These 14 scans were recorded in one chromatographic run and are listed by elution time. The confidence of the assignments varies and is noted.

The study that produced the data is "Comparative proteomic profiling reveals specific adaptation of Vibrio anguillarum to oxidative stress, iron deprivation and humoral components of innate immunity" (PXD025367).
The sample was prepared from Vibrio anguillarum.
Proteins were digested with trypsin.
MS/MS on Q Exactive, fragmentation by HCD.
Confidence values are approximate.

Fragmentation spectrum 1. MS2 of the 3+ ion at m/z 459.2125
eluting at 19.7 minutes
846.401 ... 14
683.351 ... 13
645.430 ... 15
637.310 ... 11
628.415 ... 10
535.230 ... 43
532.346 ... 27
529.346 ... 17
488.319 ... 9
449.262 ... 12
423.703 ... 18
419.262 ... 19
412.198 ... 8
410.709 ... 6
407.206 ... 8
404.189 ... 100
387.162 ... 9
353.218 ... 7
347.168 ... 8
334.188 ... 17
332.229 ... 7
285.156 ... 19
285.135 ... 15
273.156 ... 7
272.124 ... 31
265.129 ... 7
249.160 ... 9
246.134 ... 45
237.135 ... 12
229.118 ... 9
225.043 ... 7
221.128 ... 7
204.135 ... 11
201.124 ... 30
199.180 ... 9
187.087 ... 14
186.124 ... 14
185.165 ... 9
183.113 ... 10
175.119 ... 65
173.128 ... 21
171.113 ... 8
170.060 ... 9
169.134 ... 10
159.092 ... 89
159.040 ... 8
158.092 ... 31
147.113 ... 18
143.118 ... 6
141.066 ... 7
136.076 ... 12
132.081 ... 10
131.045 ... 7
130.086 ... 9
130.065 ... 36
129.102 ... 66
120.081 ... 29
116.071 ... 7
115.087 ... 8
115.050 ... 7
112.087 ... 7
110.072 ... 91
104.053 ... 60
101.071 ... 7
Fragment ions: 404.189 -> y4+, 110.072 -> imm H, 159.092 -> imm W, 175.119 -> y1+, 104.053 -> imm M, 535.230 -> y5+, 158.092 -> y1-NH3+, 120.081 -> imm F, 334.188 -> b3+, 285.135 -> internal-HF, 237.135 -> internal-VH, 637.310 -> b6-H2O+, 169.134 -> a2+, 387.162 -> y4-NH3+, 412.198 -> b7-H2O++, 347.168 -> y3+, 112.087 -> imm R-NH3, 115.050 -> internal-GG
Sequences that fit:
* PVHFSSWMGGDR (prob. 85%)
Elemental formula: C61H86N18O17S; Mass error: +1.3 ppm; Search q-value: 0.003; Taxon: Vibrio anguillarum; Precursor neutral mass: 1374.616 Da; Peptide ends: one end was not made by the enzyme

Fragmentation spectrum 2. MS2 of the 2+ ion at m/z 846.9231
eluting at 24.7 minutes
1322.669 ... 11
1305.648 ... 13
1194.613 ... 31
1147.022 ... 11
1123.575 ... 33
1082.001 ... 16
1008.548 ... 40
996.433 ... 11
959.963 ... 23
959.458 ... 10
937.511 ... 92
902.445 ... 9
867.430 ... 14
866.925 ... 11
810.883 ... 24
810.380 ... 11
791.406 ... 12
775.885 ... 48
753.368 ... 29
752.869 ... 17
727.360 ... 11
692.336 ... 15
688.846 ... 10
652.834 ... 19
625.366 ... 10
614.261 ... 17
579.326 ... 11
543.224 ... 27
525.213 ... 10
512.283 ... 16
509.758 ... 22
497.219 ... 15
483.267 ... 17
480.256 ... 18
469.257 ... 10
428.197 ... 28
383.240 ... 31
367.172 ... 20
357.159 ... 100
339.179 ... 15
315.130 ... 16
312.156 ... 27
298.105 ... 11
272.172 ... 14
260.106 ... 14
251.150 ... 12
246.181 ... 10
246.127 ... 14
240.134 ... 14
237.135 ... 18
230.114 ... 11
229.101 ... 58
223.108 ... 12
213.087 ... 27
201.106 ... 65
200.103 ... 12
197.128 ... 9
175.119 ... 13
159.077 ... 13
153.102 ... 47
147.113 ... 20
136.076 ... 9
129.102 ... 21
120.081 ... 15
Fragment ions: -
Sequences that fit: none found
Precursor neutral mass: 1691.832 Da

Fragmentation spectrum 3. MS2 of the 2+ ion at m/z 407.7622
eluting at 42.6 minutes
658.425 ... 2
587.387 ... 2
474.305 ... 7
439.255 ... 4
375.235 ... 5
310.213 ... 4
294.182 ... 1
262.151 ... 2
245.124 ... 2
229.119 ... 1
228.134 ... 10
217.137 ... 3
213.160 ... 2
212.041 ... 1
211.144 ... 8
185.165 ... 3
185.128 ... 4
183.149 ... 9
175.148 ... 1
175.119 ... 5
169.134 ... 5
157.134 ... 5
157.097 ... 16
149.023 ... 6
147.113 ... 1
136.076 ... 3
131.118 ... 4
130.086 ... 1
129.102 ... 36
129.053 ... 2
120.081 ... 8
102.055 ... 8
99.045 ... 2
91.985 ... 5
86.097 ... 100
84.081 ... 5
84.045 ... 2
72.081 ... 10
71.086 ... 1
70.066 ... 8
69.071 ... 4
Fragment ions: 86.097 -> imm L/I, 129.102 -> a1+, 157.097 -> b1+, 228.134 -> b2+, 72.081 -> imm V, 474.305 -> y4+, 175.119 -> y1+, 157.134 -> internal-AI-CO, 375.235 -> y3+, 185.128 -> internal-AI, 185.165 -> internal-IV-CO, 245.124 -> y2-NH3+, 658.425 -> y6+, 587.387 -> y5+, 262.151 -> y2+, 213.160 -> internal-IV
Sequences that fit:
* [Carbamyl]-IAIVISR (prob. 90%)
Elemental formula: C36H67N11O10; Mass error: +3.2 ppm; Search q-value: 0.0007; Precursor neutral mass: 813.510 Da

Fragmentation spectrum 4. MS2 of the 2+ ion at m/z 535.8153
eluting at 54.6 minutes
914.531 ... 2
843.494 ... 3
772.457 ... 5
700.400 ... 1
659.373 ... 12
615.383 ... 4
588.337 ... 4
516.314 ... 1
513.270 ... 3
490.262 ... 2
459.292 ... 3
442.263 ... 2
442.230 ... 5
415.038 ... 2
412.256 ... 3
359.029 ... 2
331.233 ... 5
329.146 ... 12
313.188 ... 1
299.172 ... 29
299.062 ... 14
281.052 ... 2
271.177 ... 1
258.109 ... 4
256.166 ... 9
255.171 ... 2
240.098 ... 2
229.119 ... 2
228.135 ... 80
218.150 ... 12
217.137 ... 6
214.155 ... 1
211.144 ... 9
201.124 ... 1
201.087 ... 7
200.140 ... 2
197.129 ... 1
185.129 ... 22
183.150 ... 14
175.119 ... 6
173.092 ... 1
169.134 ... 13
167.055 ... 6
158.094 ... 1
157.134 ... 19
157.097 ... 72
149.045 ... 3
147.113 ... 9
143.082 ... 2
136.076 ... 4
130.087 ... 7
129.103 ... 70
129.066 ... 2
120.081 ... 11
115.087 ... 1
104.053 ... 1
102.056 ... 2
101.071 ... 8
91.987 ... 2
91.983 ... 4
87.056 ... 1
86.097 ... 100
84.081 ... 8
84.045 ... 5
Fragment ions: 86.097 -> imm L/I, 228.135 -> b2+, 157.097 -> b1+, 129.103 -> a1+, 299.172 -> b3+, 185.129 -> internal-AI, 157.134 -> internal-AI-CO, 329.146 -> internal-AEQ, 659.373 -> y6+, 218.150 -> y2+, 147.113 -> y1+, 256.166 -> internal-AAI, 101.071 -> imm Q, 84.081 -> imm K-NH3, 130.087 -> y1-NH3+, 201.087 -> internal-AE, 772.457 -> y7+, 442.230 -> internal-IAEQ, 84.045 -> imm E-H2O, 331.233 -> y3+, 258.109 -> internal-EQ, 588.337 -> y5+, 412.256 -> b4+, 843.494 -> y8+, 459.292 -> y4+, 102.056 -> imm E, 914.531 -> y9+, 143.082 -> internal-AA, 200.140 -> a2+, 240.098 -> internal-EQ-H2O, 442.263 -> y4-NH3+, 271.177 -> a3+, 115.087 -> internal-AA-CO, 173.092 -> internal-AE-CO, 201.124 -> y2-NH3+, 313.188 -> internal-QIA
Sequences that fit:
* [Carbamyl]-LAAIAEQIAK (prob. 90%)
Elemental formula: C47H83N13O15; Mass error: +2.7 ppm; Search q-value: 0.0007; Taxon: Vibrio anguillarum; Precursor neutral mass: 1069.616 Da

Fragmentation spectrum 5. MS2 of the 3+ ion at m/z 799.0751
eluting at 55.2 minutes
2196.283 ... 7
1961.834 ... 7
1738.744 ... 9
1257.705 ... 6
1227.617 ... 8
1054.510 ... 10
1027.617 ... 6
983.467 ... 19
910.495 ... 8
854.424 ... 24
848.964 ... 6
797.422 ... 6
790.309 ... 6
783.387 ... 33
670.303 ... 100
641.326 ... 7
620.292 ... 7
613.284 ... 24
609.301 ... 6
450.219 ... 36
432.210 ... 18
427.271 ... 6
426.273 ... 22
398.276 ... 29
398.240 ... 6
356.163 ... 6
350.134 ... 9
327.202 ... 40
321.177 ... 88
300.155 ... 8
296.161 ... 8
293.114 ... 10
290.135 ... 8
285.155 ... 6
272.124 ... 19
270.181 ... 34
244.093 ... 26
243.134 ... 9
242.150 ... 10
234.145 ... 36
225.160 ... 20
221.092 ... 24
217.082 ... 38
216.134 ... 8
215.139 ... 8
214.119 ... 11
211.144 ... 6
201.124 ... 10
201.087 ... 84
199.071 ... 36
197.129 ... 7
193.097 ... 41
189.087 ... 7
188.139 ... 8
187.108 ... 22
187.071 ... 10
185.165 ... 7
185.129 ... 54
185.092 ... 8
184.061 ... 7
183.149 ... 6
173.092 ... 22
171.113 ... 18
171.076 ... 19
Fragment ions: 670.303 -> y6+, 321.177 -> y3+, 201.087 -> internal-AE, 185.129 -> internal-LA, 193.097 -> internal-GY-CO, 327.202 -> b4+, 217.082 -> internal-SE, 234.145 -> y2+, 199.071 -> internal-SE-H2O, 450.219 -> y4+, 270.181 -> b3+, 783.387 -> y7+, 398.276 -> a5+, 244.093 -> internal-GGE, 221.092 -> internal-GY, 854.424 -> y8+, 613.284 -> y5+, 173.092 -> internal-AE-CO, 426.273 -> b5+, 272.124 -> internal-AEA, 983.467 -> y9+, 171.076 -> internal-TS-H2O, 171.113 -> internal-LG, 432.210 -> y4-H2O+, 1054.510 -> y10+, 242.150 -> internal-ALG, 293.114 -> internal-YE, 187.071 -> internal-GE, 350.134 -> internal-GYE, 243.134 -> internal-EI, 215.139 -> internal-IT, 216.134 -> y2-H2O+, 1227.617 -> b13+, 300.155 -> internal-GEI, 910.495 -> b10+, 189.087 -> internal-TS, 197.129 -> internal-IT-H2O, 398.240 -> internal-LGVQ, 797.422 -> b9+, 285.155 -> internal-GVQ
Sequences that fit:
* GVLGVQGGEITSELAEALGYESSK at M+1 (prob. 98%)
Elemental formula: C103H168N26O39; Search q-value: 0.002; Precursor neutral mass: 2394.203 Da (M+1 peak)

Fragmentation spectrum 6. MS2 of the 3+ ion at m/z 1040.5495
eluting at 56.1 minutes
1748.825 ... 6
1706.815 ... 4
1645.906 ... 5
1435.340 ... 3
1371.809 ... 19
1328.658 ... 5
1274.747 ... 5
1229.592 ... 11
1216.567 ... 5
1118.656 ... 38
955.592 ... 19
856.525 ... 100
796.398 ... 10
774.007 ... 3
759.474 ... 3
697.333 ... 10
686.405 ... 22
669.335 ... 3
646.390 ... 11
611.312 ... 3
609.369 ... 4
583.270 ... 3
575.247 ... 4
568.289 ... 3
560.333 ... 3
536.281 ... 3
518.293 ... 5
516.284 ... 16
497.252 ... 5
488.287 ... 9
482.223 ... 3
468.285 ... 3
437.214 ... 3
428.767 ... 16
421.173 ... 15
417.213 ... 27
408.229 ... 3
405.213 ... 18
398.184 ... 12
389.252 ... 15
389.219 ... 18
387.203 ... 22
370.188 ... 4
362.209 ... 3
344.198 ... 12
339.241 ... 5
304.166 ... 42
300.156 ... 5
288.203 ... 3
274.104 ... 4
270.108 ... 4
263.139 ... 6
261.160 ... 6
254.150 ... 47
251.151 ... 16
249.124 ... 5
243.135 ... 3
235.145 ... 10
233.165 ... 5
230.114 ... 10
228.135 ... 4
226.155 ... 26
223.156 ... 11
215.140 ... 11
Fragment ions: 856.525 -> y7+, 254.150 -> internal-PGV, 304.166 -> b2+, 1118.656 -> y9+, 417.213 -> internal-PGVY, 686.405 -> y12++, 387.203 -> b3-H2O+, 955.592 -> y8+, 1371.809 -> y12+, 405.213 -> b3+, 428.767 -> y7++, 516.284 -> internal-PGVYV, 421.173 -> internal-FTGD, 389.252 -> y3+, 398.184 -> internal-PYH, 646.390 -> y5+, 215.140 -> internal-LT, 1229.592 -> b10+, 697.333 -> internal-PYHVAE, 235.145 -> internal-VY-CO, 230.114 -> internal-TQ, 263.139 -> internal-VY, 1748.825 -> b15+, 1328.658 -> b11+, 300.156 -> internal-VAE, 518.293 -> y4+, 339.241 -> internal-PLK, 1274.747 -> y11+, 497.252 -> internal-PYHV, 249.124 -> internal-FT, 270.108 -> internal-GDP, 274.104 -> internal-TGD, 609.369 -> y10++, 759.474 -> y6+, 362.209 -> internal-VYV, 568.289 -> internal-PYHVA, 468.285 -> internal-PLKE, 288.203 -> y2+, 437.214 -> internal-HVAE
Sequences that fit:
* [Carbamyl]-FLTQPYHVAEVFTGDPGVYVPLKETLR (prob. 75%)
Precursor neutral mass: 3118.627 Da

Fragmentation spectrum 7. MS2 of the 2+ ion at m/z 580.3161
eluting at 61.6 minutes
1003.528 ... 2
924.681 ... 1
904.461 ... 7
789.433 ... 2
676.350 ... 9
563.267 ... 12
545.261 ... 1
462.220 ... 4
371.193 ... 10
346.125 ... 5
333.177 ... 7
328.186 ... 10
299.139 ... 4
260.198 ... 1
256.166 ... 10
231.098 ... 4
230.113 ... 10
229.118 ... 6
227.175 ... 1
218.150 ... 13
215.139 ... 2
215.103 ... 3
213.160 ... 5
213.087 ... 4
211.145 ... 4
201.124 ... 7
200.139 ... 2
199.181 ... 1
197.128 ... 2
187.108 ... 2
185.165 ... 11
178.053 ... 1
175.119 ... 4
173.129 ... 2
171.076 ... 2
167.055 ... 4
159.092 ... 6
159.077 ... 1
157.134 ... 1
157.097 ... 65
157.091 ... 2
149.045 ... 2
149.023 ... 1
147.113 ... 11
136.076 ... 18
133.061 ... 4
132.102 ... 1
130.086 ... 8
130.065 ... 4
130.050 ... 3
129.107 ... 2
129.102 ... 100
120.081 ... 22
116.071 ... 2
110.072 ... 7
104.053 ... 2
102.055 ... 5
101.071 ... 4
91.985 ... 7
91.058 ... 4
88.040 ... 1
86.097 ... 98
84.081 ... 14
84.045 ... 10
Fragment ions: 129.102 -> a1+, 86.097 -> imm L/I, 157.097 -> b1+, 84.081 -> imm K-NH3, 218.150 -> y2+, 563.267 -> y5+, 147.113 -> y1+, 84.045 -> imm E-H2O, 371.193 -> b3+, 256.166 -> b2+, 328.186 -> internal-VDL, 676.350 -> y6+, 130.086 -> y1-NH3+, 333.177 -> y3+, 201.124 -> y2-NH3+, 904.461 -> y8+, 229.118 -> internal-DL, 346.125 -> internal-TED, 102.055 -> imm E, 213.087 -> internal-TE-H2O, 462.220 -> y4+, 231.098 -> internal-TE, 215.103 -> internal-VD, 215.139 -> internal-LT, 1003.528 -> y9+, 187.108 -> internal-VD-CO, 200.139 -> y2-H2O+, 197.128 -> internal-LT-H2O, 789.433 -> y7+, 88.040 -> imm D, 227.175 -> internal-LL, 199.181 -> internal-LL-CO, 545.261 -> y5-H2O+
Sequences that fit:
* [Carbamyl]-IVDLLTEDAK (prob. 90%)
Elemental formula: C50H86N12O19; Mass error: +3.8 ppm; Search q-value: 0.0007; Taxon: Vibrio anguillarum; Precursor neutral mass: 1158.618 Da

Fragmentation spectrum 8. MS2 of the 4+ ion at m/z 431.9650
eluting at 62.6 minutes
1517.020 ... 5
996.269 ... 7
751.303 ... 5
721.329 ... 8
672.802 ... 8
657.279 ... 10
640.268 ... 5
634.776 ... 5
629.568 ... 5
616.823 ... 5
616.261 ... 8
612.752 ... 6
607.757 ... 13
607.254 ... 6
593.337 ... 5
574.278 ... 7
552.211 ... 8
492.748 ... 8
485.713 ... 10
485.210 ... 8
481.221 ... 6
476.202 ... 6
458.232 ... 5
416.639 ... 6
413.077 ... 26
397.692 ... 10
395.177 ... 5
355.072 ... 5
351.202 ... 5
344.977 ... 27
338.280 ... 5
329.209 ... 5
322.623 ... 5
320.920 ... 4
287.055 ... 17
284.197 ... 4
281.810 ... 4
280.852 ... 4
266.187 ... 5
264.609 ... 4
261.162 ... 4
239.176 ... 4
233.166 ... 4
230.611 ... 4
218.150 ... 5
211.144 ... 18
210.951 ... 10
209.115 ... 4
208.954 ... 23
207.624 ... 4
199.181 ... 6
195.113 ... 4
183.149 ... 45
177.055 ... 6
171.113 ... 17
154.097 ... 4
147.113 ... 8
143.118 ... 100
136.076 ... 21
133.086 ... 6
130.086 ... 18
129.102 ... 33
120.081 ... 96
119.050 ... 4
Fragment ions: -
Sequences that fit: unknown
Precursor neutral mass: 1723.831 Da

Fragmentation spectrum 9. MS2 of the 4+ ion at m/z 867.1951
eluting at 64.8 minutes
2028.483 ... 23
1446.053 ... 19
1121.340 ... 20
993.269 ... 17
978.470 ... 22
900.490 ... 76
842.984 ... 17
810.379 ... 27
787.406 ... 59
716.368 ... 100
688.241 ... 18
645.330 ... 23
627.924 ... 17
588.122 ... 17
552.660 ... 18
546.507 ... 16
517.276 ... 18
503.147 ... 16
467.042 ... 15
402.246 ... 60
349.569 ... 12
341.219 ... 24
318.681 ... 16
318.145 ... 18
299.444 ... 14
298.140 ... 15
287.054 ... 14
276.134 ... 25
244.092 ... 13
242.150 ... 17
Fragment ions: 716.368 -> y6+, 900.490 -> y8+, 402.246 -> y3+, 787.406 -> y7+, 810.379 -> b7+, 276.134 -> internal-QF, 645.330 -> y5+, 978.470 -> b9+, 517.276 -> y4+, 242.150 -> internal-QI, 298.140 -> internal-AEP, 244.092 -> internal-QD
Sequences that fit:
* IDHPFAEPAPFMGPQISQAAAQFILAAQDNLR at M+1 (prob. 90%)
Elemental formula: C157H238N42O45S; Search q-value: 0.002; Taxon: Vibrio anguillarum; Precursor neutral mass: 3464.751 Da (M+1 peak)

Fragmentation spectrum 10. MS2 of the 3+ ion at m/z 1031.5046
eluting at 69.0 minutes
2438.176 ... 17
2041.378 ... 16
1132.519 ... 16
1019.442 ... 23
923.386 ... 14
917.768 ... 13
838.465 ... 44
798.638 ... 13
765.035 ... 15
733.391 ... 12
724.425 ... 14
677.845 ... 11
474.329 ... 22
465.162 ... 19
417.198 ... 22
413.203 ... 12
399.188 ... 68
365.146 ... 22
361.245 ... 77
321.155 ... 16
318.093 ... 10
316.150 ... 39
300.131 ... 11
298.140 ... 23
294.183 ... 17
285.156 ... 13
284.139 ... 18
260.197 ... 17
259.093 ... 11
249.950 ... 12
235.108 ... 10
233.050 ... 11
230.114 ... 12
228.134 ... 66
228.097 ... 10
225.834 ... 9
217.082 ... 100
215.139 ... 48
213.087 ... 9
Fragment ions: 361.245 -> y3+, 228.134 -> b2+, 838.465 -> y7+, 1019.442 -> b8+, 474.329 -> y4+, 365.146 -> internal-NSY, 465.162 -> internal-FSDD, 260.197 -> y2+, 1132.519 -> b9+, 724.425 -> y6+, 285.156 -> internal-AGGV, 300.131 -> internal-NAGG, 318.093 -> internal-SDD
Sequences that fit:
* [Carbamyl]-ALDEDREFLNAGGVFSDDFINSYITLK (prob. 35%)
Precursor neutral mass: 3091.492 Da

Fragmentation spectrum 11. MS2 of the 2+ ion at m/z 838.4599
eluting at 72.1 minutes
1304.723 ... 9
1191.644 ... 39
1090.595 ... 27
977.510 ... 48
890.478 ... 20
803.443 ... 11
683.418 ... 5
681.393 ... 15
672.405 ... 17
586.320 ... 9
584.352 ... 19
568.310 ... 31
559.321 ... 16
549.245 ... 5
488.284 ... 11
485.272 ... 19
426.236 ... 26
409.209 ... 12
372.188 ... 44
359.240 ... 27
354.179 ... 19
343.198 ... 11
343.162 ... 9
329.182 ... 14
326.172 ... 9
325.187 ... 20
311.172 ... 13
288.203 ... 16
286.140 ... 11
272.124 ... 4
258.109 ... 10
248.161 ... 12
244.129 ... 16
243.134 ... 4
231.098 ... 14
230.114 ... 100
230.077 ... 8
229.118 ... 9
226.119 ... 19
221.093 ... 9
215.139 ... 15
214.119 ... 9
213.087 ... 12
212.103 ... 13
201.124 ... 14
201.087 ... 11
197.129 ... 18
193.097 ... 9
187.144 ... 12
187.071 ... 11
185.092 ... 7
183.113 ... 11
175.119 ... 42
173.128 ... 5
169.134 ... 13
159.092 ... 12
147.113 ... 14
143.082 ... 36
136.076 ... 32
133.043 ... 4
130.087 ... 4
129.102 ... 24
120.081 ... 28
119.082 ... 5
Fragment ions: 230.114 -> internal-TQ, 977.510 -> y9+, 372.188 -> b3+, 175.119 -> y1+, 1191.644 -> y11+, 143.082 -> b1+, 568.310 -> b5-H2O+, 1090.595 -> y10+, 359.240 -> y3+, 325.187 -> internal-TQL-H2O, 890.478 -> y8+, 354.179 -> b3-H2O+, 485.272 -> b4+, 226.119 -> b2-H2O+, 197.129 -> internal-LT-H2O, 672.405 -> y6+, 559.321 -> y5+, 244.129 -> b2+, 288.203 -> y2+, 215.139 -> internal-LT, 681.393 -> b6-H2O+, 201.124 -> internal-LS, 212.103 -> internal-TQ-H2O, 187.144 -> internal-LT-CO, 803.443 -> y7+, 343.198 -> internal-TQL, 183.113 -> internal-LS-H2O, 201.087 -> internal-AE, 488.284 -> y4+, 586.320 -> b5+, 1304.723 -> y12+, 173.128 -> internal-LS-CO, 272.124 -> internal-AEA
Sequences that fit:
* [Carbamyl]-VTQLTLSSMLAEAIR (prob. 90%)
Elemental formula: C71H126N20O24S; Mass error: +4.6 ppm; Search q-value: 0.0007; Taxon: Vibrio anguillarum; Precursor neutral mass: 1674.905 Da

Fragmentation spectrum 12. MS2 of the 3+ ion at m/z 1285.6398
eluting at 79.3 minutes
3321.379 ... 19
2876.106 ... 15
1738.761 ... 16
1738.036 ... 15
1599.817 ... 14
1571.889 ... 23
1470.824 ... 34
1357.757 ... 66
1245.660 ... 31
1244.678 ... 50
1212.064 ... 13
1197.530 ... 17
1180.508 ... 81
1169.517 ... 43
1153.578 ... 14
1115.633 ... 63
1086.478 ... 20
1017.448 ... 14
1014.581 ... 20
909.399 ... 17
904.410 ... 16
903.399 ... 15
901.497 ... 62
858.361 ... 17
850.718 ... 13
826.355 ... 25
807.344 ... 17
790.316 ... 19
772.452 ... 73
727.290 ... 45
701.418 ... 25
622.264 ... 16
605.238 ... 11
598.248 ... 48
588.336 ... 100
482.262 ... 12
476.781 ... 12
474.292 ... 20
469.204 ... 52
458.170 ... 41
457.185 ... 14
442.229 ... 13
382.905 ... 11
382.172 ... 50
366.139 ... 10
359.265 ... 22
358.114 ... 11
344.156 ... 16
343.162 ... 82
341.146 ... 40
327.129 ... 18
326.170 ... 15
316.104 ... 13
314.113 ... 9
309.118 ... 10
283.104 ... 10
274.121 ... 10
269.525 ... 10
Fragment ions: 588.336 -> y5+, 343.162 -> internal-LND, 1180.508 -> b10-NH3+, 772.452 -> y7+, 1357.757 -> y12+, 1115.633 -> y10+, 901.497 -> y8+, 469.204 -> internal-PDQQ, 1244.678 -> y11+, 598.248 -> internal-PDQQE, 727.290 -> internal-PDQQEE, 458.170 -> b4-NH3+, 341.146 -> internal-PDQ, 701.418 -> y6+, 1571.889 -> y14+, 359.265 -> y3+, 1014.581 -> y9+, 474.292 -> y4+, 790.316 -> b7-NH3+, 327.129 -> b3-NH3+, 1197.530 -> b10+, 807.344 -> b7+, 904.410 -> b8-NH3+ isotope, 344.156 -> b3+, 622.264 -> b5+, 903.399 -> b8-NH3+, 1017.448 -> b9-NH3+, 457.185 -> b4-H2O+, 442.229 -> internal-NDLV, 605.238 -> b5-NH3+
Sequences that fit:
* QTNMFGQLNYPYPDQQEEVTLIETLEALNDLVK at M+1 (prob. 98%)
Elemental formula: C171H265N41O58S; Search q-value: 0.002; Precursor neutral mass: 3853.898 Da (M+1 peak)

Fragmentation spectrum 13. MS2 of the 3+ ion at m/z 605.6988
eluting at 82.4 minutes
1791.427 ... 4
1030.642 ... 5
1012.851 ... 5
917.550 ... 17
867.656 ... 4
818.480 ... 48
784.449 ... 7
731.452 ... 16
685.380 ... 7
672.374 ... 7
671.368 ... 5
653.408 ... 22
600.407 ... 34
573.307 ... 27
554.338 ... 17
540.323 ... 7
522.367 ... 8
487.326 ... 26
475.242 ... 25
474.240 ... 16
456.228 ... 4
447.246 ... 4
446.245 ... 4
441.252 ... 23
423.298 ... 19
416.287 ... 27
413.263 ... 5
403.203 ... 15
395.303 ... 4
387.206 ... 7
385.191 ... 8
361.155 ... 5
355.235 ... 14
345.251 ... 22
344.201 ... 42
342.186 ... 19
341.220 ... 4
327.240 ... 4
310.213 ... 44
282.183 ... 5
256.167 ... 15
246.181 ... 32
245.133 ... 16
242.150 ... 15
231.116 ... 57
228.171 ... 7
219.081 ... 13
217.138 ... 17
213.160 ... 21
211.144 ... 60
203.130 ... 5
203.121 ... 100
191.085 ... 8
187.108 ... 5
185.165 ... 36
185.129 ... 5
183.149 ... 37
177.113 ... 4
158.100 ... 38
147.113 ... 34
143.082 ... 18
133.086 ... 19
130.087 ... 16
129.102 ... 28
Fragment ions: 203.121 -> a2+, 211.144 -> internal-PL, 231.116 -> b2+, 818.480 -> y8+, 310.213 -> internal-PLV, 344.201 -> b3+, 183.149 -> internal-PL-CO, 185.165 -> internal-VI-CO, 147.113 -> y1+, 600.407 -> y6+, 246.181 -> y2+, 129.102 -> y1-H2O+, 416.287 -> y4+, 487.326 -> y5+, 475.242 -> b4+, 441.252 -> internal-VIMP, 345.251 -> y3+, 213.160 -> internal-VI, 423.298 -> internal-PLVL, 342.186 -> internal-IMP, 143.082 -> internal-AA, 917.550 -> y9+, 217.138 -> internal-IM-CO, 731.452 -> y7+, 130.087 -> y1-NH3+, 245.133 -> internal-IM, 242.150 -> internal-AAV, 403.203 -> internal-SMIA, 256.167 -> internal-IAA, 355.235 -> internal-IAAV, 219.081 -> internal-SM, 522.367 -> internal-PLVLV, 191.085 -> internal-SM-CO, 784.449 -> b7+, 228.171 -> y2-H2O+, 685.380 -> b6+, 387.206 -> internal-MIAA, 187.108 -> internal-VS, 1030.642 -> y10+, 185.129 -> internal-IA, 341.220 -> internal-AAVV, 447.246 -> a4+, 327.240 -> y3-H2O+
Sequences that fit:
* MVIMPLVLVSMIAAVVK at M+1 (prob. 99%)
Elemental formula: C84H152N18O19S3; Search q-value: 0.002; Precursor neutral mass: 1814.075 Da (M+1 peak)

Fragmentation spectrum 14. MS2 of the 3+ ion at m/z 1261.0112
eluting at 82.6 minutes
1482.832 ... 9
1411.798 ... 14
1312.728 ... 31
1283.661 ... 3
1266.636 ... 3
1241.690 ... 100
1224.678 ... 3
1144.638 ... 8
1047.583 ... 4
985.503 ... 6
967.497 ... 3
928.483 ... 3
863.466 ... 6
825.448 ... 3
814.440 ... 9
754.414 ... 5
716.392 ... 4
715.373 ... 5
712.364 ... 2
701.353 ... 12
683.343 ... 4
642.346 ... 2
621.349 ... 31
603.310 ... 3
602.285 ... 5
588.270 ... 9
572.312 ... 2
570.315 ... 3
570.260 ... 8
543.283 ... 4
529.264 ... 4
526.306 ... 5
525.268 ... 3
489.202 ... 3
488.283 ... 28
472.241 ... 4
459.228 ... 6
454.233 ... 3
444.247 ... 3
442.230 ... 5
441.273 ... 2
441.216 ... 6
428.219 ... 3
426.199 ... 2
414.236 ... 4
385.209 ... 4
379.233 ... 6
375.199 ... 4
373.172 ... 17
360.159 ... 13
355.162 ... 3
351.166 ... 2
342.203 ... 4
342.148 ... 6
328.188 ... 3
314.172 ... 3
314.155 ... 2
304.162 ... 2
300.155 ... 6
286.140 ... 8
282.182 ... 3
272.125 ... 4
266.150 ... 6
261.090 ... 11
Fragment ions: 488.283 -> y4+, 373.172 -> internal-TGVD, 360.159 -> b3+, 701.353 -> b6+, 261.090 -> b2+, 814.440 -> b7+, 588.270 -> b5+, 286.140 -> internal-EGV, 570.260 -> b5-H2O+, 1144.638 -> y10+, 985.503 -> b9+, 342.148 -> b3-H2O+, 459.228 -> b4+, 863.466 -> y7+, 300.155 -> internal-LEG, 441.216 -> b4-H2O+, 272.125 -> internal-GVD, 342.203 -> internal-VEL, 375.199 -> y3+, 716.392 -> y6+, 1047.583 -> y9+, 683.343 -> b6-H2O+, 385.209 -> internal-VDVA, 1283.661 -> b12+, 967.497 -> b9-H2O+, 928.483 -> b8+, 314.172 -> internal-AEL, 603.310 -> y5+, 282.182 -> internal-PAL, 328.188 -> internal-VVE, 1266.636 -> b12-NH3+, 441.273 -> internal-VVEL, 304.162 -> y2+
Sequences that fit:
* EMVVELLNGLNAELEGVTGVDVAVAP[Oxidation]PALFIDLAER at M+1 (prob. 85%)
Elemental formula: C168H275N41O55S; Taxon: Vibrio anguillarum; Precursor neutral mass: 3780.012 Da (M+1 peak)